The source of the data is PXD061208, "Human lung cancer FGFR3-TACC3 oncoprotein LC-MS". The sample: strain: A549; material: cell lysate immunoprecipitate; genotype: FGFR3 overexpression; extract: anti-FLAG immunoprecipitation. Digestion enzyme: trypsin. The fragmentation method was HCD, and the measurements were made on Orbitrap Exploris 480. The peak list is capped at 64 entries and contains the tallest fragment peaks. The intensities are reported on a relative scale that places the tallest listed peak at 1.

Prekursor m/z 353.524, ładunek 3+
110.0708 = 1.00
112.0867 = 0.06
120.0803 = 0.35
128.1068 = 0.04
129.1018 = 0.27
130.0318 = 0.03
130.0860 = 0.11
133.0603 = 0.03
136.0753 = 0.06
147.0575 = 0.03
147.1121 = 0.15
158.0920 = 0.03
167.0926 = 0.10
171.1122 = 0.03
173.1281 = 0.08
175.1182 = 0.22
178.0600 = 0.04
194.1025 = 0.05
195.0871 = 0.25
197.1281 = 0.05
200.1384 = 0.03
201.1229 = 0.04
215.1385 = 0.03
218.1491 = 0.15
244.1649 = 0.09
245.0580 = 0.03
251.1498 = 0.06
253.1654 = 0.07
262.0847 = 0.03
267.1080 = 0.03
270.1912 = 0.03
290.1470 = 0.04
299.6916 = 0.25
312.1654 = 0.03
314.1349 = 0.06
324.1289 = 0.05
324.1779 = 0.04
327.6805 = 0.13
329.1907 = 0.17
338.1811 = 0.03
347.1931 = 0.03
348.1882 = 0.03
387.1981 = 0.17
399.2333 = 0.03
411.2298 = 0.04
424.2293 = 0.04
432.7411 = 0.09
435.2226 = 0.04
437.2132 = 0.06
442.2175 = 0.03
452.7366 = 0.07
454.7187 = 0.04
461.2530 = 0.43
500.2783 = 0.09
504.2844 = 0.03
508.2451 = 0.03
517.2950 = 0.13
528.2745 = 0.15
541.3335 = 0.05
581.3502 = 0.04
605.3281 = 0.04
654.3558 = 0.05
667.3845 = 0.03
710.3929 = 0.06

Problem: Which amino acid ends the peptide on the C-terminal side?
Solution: Arginine (R)

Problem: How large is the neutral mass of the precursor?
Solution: (m/z − 1.00728) × 3 = 1057.550 Da.

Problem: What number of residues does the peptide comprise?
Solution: Residue count: 9.

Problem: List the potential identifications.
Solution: HGHELRPGR
Assignment confidence: high

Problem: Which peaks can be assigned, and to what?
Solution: 175.1182 is y1; 329.1907 is y3; 299.6916 is y5++; 432.7411 is y7++; 461.2530 is y8++; 195.0871 is b2; 158.0920 is y1-NH3; 312.1654 is y3-NH3; 581.3502 is y5-NH3; 710.3929 is y6-NH3; 424.2293 is y7-NH3++; 452.7366 is y8-NH3++; 314.1349 is b3-H2O; 167.0926 is a2; 267.1080 is int. HE; 270.1912 is int. LR; 324.1289 is int. GHE; 399.2333 is int. ELR; 437.2132 is int. GHEL; 110.0708 is imm(H); 112.0867 is imm(R-NH3)

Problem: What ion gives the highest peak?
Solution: You are looking at imm(H) at m/z 110.0708, which corresponds to the immonium ion of histidine.